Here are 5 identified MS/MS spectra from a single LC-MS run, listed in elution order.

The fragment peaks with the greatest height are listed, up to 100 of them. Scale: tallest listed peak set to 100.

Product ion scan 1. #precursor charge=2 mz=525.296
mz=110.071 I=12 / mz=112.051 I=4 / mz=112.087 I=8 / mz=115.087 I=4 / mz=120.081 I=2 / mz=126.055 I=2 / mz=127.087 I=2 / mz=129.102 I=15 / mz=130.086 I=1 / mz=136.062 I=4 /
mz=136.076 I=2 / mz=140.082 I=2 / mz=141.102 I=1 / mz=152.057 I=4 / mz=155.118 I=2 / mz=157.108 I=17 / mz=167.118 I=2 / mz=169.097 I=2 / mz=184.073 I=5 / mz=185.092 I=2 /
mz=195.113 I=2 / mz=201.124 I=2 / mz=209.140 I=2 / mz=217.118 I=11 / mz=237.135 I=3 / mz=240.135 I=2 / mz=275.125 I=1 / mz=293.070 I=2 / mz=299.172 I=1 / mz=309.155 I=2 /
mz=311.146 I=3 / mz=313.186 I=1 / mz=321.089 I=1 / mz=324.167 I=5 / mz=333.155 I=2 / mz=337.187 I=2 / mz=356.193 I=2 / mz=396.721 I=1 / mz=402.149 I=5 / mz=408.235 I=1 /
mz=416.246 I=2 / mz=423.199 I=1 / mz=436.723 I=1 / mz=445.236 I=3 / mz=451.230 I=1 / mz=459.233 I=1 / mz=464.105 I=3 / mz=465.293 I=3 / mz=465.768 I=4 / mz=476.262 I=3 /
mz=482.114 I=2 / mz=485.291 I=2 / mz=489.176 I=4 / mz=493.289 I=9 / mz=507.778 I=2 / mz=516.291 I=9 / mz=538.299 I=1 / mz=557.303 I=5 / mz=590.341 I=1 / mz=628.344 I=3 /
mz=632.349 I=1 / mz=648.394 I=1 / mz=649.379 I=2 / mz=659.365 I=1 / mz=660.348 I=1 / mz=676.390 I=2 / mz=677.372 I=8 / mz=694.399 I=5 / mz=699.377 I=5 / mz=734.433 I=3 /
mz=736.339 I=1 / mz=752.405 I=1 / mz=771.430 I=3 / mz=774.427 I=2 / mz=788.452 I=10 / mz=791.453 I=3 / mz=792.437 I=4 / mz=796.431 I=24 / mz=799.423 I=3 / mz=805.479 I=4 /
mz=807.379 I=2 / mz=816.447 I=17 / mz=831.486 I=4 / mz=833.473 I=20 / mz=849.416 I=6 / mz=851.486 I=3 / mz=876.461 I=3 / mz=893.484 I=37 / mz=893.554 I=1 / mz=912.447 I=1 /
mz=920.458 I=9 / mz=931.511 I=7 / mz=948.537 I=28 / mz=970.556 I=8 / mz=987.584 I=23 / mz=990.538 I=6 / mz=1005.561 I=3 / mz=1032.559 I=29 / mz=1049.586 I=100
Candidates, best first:
1. RPPAAPSRPT: very strong, 99%
Formula: C45H76N16O13
Calculated mass: 1048.5778 Da
Share of listed intensity explained: 49%
Backbone bonds with an ion: 9 of 9
Protein: Dynamin-2 (DNM2, P50570)
Identified fragments: R-NH3 immonium at 112.087; y2 at 217.118; b2-NH3 at 237.135; PAA internal at 240.135; PPAA internal at 337.187; y3-NH3 at 356.193; b8-H2O²⁺ at 408.235; a5 at 465.293; b9²⁺ at 465.768; b5-NH3 at 476.262; b5 at 493.289; prec-H2O²⁺ at 516.291; y5 at 557.303; b6 at 590.341; y6 at 628.344; a7 at 649.379; b7-H2O at 659.365; b7-NH3 at 660.348; b7 at 677.372; y7 at 699.377; y8 at 796.431; a8 at 805.479; b8-NH3 at 816.447; b8 at 833.473; y9-NH3 at 876.461; y9 at 893.484; prec at 1049.586

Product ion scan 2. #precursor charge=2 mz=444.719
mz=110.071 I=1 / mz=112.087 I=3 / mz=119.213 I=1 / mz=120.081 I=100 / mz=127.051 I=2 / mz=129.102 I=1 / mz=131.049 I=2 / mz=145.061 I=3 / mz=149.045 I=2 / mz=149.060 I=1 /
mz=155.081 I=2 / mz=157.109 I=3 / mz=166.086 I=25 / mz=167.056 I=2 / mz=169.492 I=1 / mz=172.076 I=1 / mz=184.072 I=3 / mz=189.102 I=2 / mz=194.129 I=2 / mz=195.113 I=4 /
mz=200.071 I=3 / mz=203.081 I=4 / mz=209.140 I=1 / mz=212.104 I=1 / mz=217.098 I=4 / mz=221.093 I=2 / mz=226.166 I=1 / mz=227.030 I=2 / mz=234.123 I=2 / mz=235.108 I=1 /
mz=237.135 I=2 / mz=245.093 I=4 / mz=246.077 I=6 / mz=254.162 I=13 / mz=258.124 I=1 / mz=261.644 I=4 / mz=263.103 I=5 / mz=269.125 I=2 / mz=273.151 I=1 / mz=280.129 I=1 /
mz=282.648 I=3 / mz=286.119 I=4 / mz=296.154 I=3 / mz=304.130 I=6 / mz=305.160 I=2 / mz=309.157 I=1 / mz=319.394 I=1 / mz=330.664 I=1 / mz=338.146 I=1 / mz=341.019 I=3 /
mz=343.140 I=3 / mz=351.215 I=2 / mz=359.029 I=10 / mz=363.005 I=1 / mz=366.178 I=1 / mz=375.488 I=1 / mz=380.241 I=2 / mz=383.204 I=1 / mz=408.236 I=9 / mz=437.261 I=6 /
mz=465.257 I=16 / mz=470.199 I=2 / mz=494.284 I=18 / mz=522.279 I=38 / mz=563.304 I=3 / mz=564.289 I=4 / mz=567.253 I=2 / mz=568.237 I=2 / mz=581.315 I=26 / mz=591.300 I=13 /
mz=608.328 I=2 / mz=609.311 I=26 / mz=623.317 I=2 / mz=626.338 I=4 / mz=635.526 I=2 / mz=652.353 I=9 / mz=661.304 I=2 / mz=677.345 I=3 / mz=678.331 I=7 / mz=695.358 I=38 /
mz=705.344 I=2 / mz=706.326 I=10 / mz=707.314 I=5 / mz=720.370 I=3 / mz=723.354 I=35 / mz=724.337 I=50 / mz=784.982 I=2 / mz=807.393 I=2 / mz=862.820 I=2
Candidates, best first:
1. RPPGGGSNF: very strong, 99%
Formula: C38H57N13O12
Calculated mass: 887.4250 Da
Share of listed intensity explained: 68%
Backbone bonds with an ion: 7 of 8
Protein: Jupiter microtubule associated homolog 1 (JPT1, Q9UK76)
Identified fragments: R-NH3 immonium at 112.087; F immonium at 120.081; GS-H2O internal at 127.051; GS internal at 145.061; PG internal at 155.081; y1 at 166.086; PP internal at 195.113; PGG internal at 212.104; a2 at 226.166; b2-NH3 at 237.135; b2 at 254.162; b6²⁺ at 261.644; y2-NH3 at 263.103; PGGG internal at 269.125; y2 at 280.129; b7-H2O²⁺ at 296.154; b7²⁺ at 305.160; PPGG internal at 309.157; b3 at 351.215; PPGGG internal at 366.178; a4 at 380.241; b4 at 408.236; a5 at 437.261; b5 at 465.257; PGGGSN internal at 470.199; a6 at 494.284; b6 at 522.279; a7 at 581.315; b7-H2O at 591.300; b7 at 609.311; a8 at 695.358; b8-H2O at 705.344; b8-NH3 at 706.326; b8 at 723.354

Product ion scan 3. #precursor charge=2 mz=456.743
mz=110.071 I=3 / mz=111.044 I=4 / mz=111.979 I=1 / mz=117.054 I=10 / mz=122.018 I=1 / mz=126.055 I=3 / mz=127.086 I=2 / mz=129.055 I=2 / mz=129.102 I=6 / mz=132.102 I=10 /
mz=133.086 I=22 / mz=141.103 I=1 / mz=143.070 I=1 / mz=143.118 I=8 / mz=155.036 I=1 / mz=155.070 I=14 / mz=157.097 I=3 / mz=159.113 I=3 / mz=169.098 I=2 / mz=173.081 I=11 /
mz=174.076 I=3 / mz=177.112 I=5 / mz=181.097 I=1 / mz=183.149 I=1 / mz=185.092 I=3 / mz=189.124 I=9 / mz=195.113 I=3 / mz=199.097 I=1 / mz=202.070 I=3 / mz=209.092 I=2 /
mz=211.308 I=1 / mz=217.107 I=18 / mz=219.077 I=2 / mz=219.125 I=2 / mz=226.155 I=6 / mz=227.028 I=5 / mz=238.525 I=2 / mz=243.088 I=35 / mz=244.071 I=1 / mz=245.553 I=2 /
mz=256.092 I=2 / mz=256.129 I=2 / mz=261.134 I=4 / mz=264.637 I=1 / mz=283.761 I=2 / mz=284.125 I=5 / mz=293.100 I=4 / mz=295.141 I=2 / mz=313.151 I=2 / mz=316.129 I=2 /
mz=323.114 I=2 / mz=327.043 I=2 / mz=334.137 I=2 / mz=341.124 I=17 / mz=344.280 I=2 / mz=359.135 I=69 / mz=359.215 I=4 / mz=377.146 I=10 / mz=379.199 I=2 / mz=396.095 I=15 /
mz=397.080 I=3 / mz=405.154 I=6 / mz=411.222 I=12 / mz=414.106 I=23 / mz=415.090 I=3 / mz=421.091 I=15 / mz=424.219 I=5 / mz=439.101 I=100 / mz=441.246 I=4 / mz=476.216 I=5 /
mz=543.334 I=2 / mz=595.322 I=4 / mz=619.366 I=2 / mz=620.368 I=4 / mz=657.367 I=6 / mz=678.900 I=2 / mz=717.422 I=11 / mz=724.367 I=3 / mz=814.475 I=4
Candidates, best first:
1. KPSQPGEGL: strong, 90%
Formula: C39H65N11O14
Calculated mass: 911.4712 Da
Share of listed intensity explained: 7%
Backbone bonds with an ion: 5 of 8
Protein: Tyrosine-protein kinase ABL1 (ABL1, P00519)
Identified fragments: y1 at 132.102; y2 at 189.124; b2 at 226.155; b4-NH3 at 424.219; b4 at 441.246; b6 at 595.322; b7 at 724.367

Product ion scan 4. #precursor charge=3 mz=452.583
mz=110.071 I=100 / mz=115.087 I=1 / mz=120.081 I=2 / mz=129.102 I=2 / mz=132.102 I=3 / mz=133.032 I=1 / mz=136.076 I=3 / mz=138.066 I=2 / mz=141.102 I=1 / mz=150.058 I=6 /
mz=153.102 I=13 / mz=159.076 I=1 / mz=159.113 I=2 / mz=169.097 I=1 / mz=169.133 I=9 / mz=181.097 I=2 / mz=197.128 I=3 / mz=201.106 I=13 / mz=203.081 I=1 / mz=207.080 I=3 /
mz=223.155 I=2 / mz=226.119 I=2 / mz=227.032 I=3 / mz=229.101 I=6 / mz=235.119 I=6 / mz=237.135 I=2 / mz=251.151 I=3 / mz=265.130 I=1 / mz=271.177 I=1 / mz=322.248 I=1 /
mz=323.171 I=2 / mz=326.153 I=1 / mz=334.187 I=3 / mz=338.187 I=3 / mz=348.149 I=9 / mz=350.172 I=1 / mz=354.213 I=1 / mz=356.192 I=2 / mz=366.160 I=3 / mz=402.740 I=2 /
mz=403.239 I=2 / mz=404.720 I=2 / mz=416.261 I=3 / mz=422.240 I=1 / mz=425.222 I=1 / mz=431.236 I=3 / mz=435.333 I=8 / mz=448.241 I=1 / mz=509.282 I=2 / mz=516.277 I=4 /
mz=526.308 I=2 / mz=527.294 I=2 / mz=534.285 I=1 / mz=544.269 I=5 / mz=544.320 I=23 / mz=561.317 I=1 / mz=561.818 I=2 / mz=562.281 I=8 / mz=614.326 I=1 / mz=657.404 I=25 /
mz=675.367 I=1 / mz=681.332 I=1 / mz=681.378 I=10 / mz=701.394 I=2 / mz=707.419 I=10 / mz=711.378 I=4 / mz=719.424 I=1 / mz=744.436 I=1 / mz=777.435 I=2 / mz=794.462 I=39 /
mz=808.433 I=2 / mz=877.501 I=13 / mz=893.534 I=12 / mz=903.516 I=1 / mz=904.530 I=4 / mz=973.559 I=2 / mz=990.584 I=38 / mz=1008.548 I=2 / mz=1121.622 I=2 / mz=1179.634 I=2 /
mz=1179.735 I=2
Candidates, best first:
1. HPMPVHLQQRL: very strong, 99%
Formula: C60H98N20O14S
Calculated mass: 1354.7292 Da
Share of listed intensity explained: 71%
Backbone bonds with an ion: 8 of 10
Protein: GDH/6PGL endoplasmic bifunctional protein (H6PD, O95479)
Identified fragments: H immonium at 110.071; y1 at 132.102; PV-CO internal at 169.133; PV internal at 197.128; PM-CO internal at 201.106; HL-CO internal at 223.155; PM internal at 229.101; b2 at 235.119; VH internal at 237.135; HL internal at 251.151; y2-NH3 at 271.177; PMP internal at 326.153; PVH internal at 334.187; b3-H2O at 348.149; b6²⁺ at 350.172; b3 at 366.160; y3 at 416.261; PMPV internal at 425.222; y4-H2O at 526.308; y4-NH3 at 527.294; a5 at 534.285; b5-H2O at 544.269; y4 at 544.320; y9²⁺ at 561.317; b5 at 562.281; y5 at 657.404; PMPVHL internal at 675.367; b6-H2O at 681.332; y6-NH3 at 777.435; y6 at 794.462; y7 at 893.534; y8-NH3 at 973.559; y8 at 990.584; y9 at 1121.622

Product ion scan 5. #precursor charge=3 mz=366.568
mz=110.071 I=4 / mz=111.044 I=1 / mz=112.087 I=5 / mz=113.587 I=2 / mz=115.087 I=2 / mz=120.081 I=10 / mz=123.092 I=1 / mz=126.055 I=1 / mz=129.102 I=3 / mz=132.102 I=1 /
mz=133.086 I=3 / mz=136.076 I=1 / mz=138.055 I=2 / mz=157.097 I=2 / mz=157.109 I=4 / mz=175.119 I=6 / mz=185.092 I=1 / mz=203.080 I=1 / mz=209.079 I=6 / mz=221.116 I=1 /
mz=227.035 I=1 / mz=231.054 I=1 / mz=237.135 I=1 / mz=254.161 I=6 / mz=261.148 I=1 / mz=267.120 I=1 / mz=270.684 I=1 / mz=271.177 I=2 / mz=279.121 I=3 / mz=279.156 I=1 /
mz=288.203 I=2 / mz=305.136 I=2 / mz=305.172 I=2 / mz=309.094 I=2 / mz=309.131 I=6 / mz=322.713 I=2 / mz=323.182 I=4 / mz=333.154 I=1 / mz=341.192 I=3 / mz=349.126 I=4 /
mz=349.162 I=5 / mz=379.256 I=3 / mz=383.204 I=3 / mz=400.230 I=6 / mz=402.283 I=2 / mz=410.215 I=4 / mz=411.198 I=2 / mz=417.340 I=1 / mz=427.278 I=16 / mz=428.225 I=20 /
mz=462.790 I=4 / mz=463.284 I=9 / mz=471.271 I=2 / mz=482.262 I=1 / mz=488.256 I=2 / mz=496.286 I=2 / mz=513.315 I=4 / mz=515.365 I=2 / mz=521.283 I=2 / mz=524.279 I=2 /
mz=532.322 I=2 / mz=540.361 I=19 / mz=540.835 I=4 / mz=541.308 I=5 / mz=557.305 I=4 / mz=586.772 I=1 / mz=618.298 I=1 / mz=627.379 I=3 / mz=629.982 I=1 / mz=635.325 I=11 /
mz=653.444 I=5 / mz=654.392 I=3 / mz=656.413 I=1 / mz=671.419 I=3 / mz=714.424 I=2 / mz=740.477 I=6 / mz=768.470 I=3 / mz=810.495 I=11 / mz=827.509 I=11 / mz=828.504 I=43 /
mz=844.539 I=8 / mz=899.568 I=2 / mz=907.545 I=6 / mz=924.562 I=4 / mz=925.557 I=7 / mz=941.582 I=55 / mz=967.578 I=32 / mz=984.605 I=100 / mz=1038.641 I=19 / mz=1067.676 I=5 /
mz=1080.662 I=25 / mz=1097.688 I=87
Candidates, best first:
1. RPSSLLRRL: very strong, 99%
Formula: C47H88N18O12
Calculated mass: 1096.6829 Da
Share of listed intensity explained: 44%
Backbone bonds with an ion: 8 of 8
Protein: Dedicator of cytokinesis protein 6 (DOCK6, Q96HP0)
Identified fragments: R-NH3 immonium at 112.087; y1 at 132.102; b2-NH3 at 237.135; b2 at 254.161; y4-NH3²⁺ at 270.684; y2-NH3 at 271.177; y2 at 288.203; b3-H2O at 323.182; b3 at 341.192; y6²⁺ at 379.256; a4 at 400.230; b4-H2O at 410.215; b4-NH3 at 411.198; y3-NH3 at 427.278; b4 at 428.225; y8-NH3²⁺ at 462.790; a5 at 513.315; b5-NH3 at 524.279; y4-NH3 at 540.361; b5 at 541.308; y5-NH3 at 653.444; b6 at 654.392; y6-NH3 at 740.477; b7 at 810.495; y7-NH3 at 827.509; y7 at 844.539; y8-NH3 at 924.562; y8 at 941.582; prec at 1097.688

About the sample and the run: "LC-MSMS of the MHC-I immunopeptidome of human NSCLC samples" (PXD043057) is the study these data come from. The sample was taken from Homo sapiens. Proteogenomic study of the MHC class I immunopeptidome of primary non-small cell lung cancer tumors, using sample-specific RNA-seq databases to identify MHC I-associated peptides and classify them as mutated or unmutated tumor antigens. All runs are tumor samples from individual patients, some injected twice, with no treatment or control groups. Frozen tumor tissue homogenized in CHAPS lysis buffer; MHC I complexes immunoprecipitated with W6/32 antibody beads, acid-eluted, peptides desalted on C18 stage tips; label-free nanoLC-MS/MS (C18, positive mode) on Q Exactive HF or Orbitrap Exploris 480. Recorded for this sample: material: lung tumor tissue; clinical group: non-small cell lung carcinoma; extract: MHC class I immunoprecipitation (W6/32), eluted peptides. The workflow contained no protease digestion step.